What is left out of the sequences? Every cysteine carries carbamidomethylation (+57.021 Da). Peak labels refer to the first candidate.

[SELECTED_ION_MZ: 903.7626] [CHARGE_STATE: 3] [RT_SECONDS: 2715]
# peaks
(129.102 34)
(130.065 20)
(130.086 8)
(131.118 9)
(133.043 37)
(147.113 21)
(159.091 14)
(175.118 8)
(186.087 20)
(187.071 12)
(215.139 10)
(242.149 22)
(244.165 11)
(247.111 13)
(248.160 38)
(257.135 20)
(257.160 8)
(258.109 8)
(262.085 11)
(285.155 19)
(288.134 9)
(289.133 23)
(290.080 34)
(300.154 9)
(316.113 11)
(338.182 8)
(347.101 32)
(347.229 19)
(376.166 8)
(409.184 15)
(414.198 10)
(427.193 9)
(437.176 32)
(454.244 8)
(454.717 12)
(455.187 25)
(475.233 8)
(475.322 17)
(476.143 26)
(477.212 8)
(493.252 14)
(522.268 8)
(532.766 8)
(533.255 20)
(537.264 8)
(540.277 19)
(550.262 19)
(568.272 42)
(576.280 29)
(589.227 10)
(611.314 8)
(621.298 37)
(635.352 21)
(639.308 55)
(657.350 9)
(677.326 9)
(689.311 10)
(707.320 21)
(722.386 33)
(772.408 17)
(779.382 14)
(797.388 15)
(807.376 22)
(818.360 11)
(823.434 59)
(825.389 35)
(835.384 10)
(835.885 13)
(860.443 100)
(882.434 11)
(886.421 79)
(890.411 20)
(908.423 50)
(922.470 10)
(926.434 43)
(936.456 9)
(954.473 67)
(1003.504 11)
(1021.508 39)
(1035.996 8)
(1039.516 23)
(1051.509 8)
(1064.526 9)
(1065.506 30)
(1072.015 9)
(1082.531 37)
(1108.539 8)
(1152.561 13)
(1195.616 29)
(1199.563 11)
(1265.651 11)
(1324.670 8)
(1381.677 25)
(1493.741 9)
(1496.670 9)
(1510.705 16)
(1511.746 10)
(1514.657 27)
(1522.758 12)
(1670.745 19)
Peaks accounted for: 147.113 -> y1 +K, 248.160 -> y2 +T, 347.229 -> y3 +V, 475.322 -> y4 +K, 635.352 -> y5 +C, 722.386 -> y6 +S, 823.434 -> y7 +T, 954.473 -> y8 +M, 1082.531 -> y9 +Q, 1195.616 -> y10 +L, 1324.670 -> y11 +E, 1381.677 -> y12 +G, 1670.745 -> y14 +CE, 835.885 -> y14^2+, 455.187 -> b4, 568.272 -> b5 +L, 639.308 -> b6 +A, 825.389 -> b7 +W, 926.434 -> b8 +T, 1039.516 -> b9 +I, 1514.657 -> b13, 129.102 -> y1-18, 130.086 -> y1-17, 936.456 -> y8-18, 1064.526 -> y9-18, 1065.506 -> y9-17, 532.766 -> y9-18^2+, 533.255 -> y9-17^2+, 437.176 -> b4-18, 550.262 -> b5-18, 621.298 -> b6-18, 807.376 -> b7-18, 908.423 -> b8-18, 454.717 -> b8-18^2+, 1021.508 -> b9-18, 427.193 -> a4, 540.277 -> a5, 611.314 -> a6, 797.388 -> a7, 187.071 -> int(EG), 215.139 -> int(TI), 242.149 -> int(LQ), 262.085 -> int(CE-28), 288.134 -> int(WT), 289.133 -> int(CK), 290.080 -> int(CE), 300.154 -> int(GEL), 316.113 -> int(EGE), 338.182 -> int(SHL), 347.101 -> int(CEG), 376.166 -> int(SCK), 475.233 -> int(SCKV), 476.143 -> int(CEGE), 477.212 -> int(TSCK), 133.043 -> C(cam) immonium, 159.091 -> W immonium
Peptide: ETSHLAWTICEGELQMTSCKVTK
Estimated confidence: 0.99
Molecular formula: C114H185N31O39S3
Calculated mass: 2708.2608 Da
Error: +1.9 ppm
Explained intensity: 66%
Bonds covered: 18 of 22
Taxon: Homo sapiens
Stretches of unproven order: E1-H4, C10-E11

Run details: The sample is from Homo sapiens. The sample: clinical group: histologically normal; time: fetal; material: heart; extract: basic reversed-phase peptide fractionation; method: basic reversed-phase fractionation, LTQ Orbitrap Elite; fraction: 04. Enzyme: trypsin. Peptides were fragmented with HCD.